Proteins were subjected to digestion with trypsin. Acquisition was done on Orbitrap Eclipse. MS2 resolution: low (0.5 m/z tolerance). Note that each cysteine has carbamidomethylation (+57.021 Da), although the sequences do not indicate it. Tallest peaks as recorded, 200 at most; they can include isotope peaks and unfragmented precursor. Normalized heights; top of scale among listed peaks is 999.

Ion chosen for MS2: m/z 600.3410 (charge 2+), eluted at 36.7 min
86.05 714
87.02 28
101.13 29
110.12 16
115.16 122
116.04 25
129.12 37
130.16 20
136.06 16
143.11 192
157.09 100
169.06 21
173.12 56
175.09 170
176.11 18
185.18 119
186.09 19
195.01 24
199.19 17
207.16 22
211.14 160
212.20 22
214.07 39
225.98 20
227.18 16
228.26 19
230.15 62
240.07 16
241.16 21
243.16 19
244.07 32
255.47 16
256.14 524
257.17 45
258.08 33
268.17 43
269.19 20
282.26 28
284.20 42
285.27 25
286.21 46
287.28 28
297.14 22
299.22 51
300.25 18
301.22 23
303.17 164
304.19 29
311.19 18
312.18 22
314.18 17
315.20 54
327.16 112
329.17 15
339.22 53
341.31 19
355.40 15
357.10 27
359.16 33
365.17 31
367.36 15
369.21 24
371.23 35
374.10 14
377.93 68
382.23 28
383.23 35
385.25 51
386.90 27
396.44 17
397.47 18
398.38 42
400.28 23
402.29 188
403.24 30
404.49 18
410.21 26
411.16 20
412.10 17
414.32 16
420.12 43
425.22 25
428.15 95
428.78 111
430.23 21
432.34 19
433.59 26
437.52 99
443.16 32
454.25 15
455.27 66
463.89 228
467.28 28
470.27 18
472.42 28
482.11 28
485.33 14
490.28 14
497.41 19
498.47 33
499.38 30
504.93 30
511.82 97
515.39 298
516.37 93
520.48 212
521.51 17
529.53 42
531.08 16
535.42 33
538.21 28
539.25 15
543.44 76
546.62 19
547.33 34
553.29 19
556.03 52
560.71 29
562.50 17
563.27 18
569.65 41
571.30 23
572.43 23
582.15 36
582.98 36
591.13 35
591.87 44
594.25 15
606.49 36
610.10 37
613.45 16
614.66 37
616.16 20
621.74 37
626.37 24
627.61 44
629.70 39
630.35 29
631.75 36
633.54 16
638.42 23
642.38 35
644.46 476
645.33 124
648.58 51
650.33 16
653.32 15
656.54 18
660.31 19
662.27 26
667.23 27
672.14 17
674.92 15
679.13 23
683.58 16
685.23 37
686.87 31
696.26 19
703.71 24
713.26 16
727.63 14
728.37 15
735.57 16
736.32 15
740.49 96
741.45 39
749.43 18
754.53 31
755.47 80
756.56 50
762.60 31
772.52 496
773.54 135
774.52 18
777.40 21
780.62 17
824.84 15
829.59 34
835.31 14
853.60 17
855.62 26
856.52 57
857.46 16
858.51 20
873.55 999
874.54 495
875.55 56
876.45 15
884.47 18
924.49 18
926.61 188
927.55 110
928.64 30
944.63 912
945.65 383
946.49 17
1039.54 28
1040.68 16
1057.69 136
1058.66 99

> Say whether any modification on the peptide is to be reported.
None.

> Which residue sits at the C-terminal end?
Arginine, i.e. R.

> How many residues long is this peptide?
11 residues long.

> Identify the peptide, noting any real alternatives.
{"AALATQELVQR": 0.99}

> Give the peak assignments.
L/I immonium 86.05, a2+ 115.16, b2+ 143.11, y1-H2O+ 157.09, y1+ 175.09, b3+ 256.14, y2-NH3+ 286.21, a4+ 299.22, y2+ 303.17, b4+ 327.16, y3-NH3+ 385.25, y3+ 402.29, y3+ iso1 403.24, y7++ 437.52, y8-H2O++ 463.89, y4+ 515.39, y4+ iso1 516.37, y9-H2O++ 520.48, y5-H2O+ 626.37, y5+ 644.46, y5+ iso1 645.33, y6-NH3+ 755.47, y6-NH3+ iso1 756.56, y6+ 772.52, y6+ iso1 773.54, y7-NH3+ 856.52, y7-NH3+ iso1 857.46, y7+ 873.55, y7+ iso1 874.54, y8-H2O+ 926.61, y8+ 944.63, y8+ iso1 945.65, y9+ 1057.69, y9+ iso1 1058.66

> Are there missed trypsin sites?
The peptide contains none.

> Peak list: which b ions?
b2, b3 and b4.